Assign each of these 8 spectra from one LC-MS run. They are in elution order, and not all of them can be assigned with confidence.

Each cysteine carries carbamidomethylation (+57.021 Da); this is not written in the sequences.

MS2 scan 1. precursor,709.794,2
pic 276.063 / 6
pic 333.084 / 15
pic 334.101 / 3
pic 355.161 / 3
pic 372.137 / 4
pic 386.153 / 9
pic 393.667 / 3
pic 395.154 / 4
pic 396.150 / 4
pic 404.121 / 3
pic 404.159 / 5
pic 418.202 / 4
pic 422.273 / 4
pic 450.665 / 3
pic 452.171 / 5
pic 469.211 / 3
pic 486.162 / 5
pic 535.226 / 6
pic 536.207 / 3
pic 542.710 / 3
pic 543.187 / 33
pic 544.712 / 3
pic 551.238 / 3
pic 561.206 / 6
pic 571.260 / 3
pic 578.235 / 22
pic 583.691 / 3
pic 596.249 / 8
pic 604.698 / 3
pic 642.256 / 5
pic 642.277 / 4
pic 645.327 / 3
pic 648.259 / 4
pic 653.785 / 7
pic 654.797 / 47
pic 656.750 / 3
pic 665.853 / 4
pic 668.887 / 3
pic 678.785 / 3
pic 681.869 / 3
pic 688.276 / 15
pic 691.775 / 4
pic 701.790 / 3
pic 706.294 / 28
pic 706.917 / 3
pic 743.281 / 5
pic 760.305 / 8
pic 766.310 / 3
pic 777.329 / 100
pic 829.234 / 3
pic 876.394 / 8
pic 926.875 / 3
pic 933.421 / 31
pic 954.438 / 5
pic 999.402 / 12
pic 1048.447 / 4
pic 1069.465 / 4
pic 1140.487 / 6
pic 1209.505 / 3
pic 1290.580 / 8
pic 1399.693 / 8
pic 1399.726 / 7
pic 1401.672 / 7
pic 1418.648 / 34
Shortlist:
1. [Gln->pyro-Glu]-QVCDGVAQCQDR (confidence 0.99)
Fragment matches:
- y3, 418.202
- y4, 578.235
- y5, 706.294
- y6, 777.329
- y7, 876.394
- y8, 933.421
- y9, 1048.447
- b4, 486.162
- b5, 543.187
- b6, 642.256
- y4-NH3, 561.206
- y5-H2O, 688.276
- y6-NH3, 760.305
- internal CD, 276.063
- internal CDG, 333.084
- internal CQD, 404.121

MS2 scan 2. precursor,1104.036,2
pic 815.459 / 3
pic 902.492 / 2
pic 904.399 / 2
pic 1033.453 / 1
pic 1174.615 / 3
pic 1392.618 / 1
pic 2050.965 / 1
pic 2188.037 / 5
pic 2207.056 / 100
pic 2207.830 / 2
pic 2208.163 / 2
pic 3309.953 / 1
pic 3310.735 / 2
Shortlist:
1. VGSVTCEATQGSQSPLSETLR (confidence 0.60)
Fragment matches:
- y7, 815.459
- y8, 902.492
- y11, 1174.615
- y19, 2050.965
- b10, 1033.453
- b14, 1392.618
- prec, 2207.056

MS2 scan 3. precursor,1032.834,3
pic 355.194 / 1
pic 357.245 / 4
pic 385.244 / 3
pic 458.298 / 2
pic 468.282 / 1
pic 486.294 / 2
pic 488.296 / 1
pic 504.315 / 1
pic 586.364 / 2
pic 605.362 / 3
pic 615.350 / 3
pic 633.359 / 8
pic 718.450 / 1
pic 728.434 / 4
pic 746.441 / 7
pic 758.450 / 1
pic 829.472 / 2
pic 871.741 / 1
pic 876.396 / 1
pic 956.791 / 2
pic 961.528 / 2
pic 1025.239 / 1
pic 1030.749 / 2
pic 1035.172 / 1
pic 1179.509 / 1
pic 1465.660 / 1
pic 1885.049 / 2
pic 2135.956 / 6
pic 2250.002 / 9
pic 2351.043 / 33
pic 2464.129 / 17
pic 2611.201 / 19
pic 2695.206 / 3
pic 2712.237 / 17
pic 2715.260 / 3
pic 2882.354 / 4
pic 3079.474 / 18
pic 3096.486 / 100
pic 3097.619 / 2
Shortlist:
1. LTGLTFITNANAQASQSEDDTCTASVRPK (confidence 0.90)
Fragment matches:
- y5, 586.364
- y7, 758.450
- y13, 1465.660
- y16++, 876.396
- y20, 2135.956
- y21, 2250.002
- y22, 2351.043
- y23, 2464.129
- y24, 2611.201
- y25, 2712.237
- y27, 2882.354
- b4, 385.244
- b5, 486.294
- b6, 633.359
- b7, 746.441
- b9, 961.528
- y25-NH3, 2695.206
- b5-H2O, 468.282
- b6-H2O, 615.350
- b7-H2O, 728.434
- b8-H2O, 829.472
- a5, 458.298
- a6, 605.362
- a7, 718.450
- prec, 3096.486

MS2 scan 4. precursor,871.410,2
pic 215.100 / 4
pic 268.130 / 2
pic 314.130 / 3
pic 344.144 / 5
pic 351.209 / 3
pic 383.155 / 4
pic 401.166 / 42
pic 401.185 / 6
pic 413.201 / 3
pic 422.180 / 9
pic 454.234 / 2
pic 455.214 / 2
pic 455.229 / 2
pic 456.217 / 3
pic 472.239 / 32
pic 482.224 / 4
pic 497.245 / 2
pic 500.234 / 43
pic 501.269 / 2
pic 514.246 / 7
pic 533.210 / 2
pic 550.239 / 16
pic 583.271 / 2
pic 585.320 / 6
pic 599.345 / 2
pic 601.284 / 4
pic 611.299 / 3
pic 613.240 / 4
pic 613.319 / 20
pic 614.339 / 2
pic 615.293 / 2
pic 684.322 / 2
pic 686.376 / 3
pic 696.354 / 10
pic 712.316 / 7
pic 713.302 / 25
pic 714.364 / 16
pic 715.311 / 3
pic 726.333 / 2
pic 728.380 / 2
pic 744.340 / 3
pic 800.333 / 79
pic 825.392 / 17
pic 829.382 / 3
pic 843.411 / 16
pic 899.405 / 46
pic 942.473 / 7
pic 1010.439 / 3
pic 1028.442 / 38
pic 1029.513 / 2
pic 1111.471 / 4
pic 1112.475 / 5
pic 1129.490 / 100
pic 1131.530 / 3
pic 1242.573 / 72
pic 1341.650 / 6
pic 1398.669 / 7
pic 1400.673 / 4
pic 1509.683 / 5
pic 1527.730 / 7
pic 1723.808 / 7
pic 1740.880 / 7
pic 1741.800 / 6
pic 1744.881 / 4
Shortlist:
1. DVEGVITEVSYQCSR (confidence 0.99)
Fragment matches:
- y3, 422.180
- y4, 550.239
- y5, 713.302
- y6, 800.333
- y7, 899.405
- y8, 1028.442
- y9, 1129.490
- y10, 1242.573
- y11, 1341.650
- y12, 1398.669
- b2, 215.100
- b3, 344.144
- b4, 401.166
- b5, 500.234
- b6, 613.319
- b7, 714.364
- b8, 843.411
- b9, 942.473
- b10, 1029.513
- y4-NH3, 533.210
- y8-H2O, 1010.439
- y9-H2O, 1111.471
- y9-NH3, 1112.475
- y13-H2O, 1509.683
- b4-H2O, 383.155
- b5-H2O, 482.224
- b7-H2O, 696.354
- b8-H2O, 825.392
- a5, 472.239
- a6, 585.320
- prec, 1741.800

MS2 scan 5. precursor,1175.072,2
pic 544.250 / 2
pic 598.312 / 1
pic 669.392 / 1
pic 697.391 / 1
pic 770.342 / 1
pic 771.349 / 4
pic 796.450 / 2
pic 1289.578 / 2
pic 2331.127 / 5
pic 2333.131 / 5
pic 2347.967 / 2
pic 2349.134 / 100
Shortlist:
1. GQGILEVVTYYNELPEMHEK (confidence 0.90)
Fragment matches:
- y4, 544.250
- y6, 770.342
- y10, 1289.578
- b6, 598.312
- b7, 697.391
- b8, 796.450
- a7, 669.392
- prec, 2349.134

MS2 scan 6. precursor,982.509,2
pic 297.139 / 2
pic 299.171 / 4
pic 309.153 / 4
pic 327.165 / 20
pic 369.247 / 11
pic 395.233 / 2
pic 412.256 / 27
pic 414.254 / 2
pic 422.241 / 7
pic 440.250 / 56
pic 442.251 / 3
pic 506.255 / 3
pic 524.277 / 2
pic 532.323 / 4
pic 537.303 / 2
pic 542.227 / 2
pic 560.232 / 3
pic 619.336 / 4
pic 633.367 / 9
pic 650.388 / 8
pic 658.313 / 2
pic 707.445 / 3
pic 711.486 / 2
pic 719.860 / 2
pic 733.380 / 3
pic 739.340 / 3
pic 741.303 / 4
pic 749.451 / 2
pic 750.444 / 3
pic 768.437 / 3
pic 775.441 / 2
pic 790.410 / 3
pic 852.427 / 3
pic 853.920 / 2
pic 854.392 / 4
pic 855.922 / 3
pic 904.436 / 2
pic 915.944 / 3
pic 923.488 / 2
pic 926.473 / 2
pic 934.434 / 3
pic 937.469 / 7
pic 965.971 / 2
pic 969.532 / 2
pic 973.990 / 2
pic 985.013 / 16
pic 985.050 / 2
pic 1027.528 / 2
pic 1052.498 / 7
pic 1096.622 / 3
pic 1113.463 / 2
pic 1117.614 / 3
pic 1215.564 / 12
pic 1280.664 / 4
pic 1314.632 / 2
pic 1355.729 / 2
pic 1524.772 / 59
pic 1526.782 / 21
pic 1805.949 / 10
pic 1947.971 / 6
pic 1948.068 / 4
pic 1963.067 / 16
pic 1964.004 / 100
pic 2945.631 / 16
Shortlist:
1. QPTIPIQQPENNDTLQK (confidence 0.90)
Fragment matches:
- y11, 1314.632
- y13, 1524.772
- b3, 327.165
- b4, 440.250
- b5, 537.303
- b6, 650.388
- b3-H2O, 309.153
- b4-H2O, 422.241
- b6-NH3, 633.367
- a3, 299.171
- a4, 412.256
- prec-NH3++, 973.990
- prec, 1964.004

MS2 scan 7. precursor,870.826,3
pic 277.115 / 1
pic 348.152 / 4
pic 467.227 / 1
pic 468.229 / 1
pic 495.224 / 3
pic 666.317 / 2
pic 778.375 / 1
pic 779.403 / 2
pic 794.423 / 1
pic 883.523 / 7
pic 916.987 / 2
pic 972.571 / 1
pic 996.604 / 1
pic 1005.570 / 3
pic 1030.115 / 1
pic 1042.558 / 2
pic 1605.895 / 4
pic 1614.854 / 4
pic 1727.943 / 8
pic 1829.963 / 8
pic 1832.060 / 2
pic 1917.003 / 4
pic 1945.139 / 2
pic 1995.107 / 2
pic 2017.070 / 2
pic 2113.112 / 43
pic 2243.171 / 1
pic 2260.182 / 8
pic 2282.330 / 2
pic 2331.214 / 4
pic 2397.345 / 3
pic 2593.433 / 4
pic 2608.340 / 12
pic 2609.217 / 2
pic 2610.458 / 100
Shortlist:
1. NVDSHLILLPFVEHLPAVIEQVK (confidence 0.90)
Fragment matches:
- y8, 883.523
- y9, 996.604
- y14, 1605.895
- y16, 1832.060
- y17, 1945.139
- y20, 2282.330
- y21, 2397.345
- b6, 666.317
- b7, 779.403
- b9, 1005.570
- b14, 1614.854
- b15, 1727.943
- b18, 1995.107
- prec, 2610.458
Probably co-isolated: FEAFPVSPPEHIAAAHIETFAVAR (3+), giving b2 277.115, b3 348.152, b4 495.224, b7 778.375, y17 1829.963, y18 1917.003, y20 2113.112, y21 2260.182, y22 2331.214

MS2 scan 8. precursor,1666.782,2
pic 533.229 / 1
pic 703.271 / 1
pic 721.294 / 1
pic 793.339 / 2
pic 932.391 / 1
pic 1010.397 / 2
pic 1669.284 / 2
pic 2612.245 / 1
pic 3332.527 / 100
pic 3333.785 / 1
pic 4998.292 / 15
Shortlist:
1. CWATTTPNPLSLPQWDLLIDGCPYQDDR (confidence 0.60)
Fragment matches:
- y4, 533.229
- y6, 793.339
- y8, 1010.397
- y22, 2612.245
- b6, 721.294
- b8, 932.391
- prec, 3332.527

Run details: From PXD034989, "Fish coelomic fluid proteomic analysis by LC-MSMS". Protease used: trypsin. Measured on timsTOF Pro.